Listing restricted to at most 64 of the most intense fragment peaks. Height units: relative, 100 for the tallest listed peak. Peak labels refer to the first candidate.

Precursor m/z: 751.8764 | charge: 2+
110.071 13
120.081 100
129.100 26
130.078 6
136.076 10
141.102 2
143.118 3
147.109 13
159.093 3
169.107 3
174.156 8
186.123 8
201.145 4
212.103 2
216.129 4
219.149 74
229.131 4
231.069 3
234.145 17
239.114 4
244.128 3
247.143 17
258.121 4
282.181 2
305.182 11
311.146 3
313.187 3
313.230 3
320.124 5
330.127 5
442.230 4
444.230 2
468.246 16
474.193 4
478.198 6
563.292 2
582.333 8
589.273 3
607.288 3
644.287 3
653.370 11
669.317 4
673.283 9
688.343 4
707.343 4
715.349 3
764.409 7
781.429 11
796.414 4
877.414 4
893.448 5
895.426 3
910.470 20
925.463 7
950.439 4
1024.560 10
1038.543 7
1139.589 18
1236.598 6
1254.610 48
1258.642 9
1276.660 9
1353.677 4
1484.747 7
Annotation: 234.15 = y2 | 796.41 = y7 | 925.46 = y8 | 1038.54 = y9 | 1139.59 = y10 | 1276.66 = y11 | 707.34 = b6 | 895.43 = b8 | 1258.64 = y11-H2O | 877.41 = b8-H2O | 110.07 = imm H | 120.08 = imm F
Putative peptide: PEHTIESTFQVSK (almost certain)
Molecular formula: C66H103N17O23
Mass error: -2.0 ppm
Matched intensity: 31%
Bond coverage: 7 of 12
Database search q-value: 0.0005
Measured neutral mass: 1501.738 Da
Stretches of unproven order: P1-E2, S7-T8, F9-V11, S12-K13

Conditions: Enzyme: trypsin.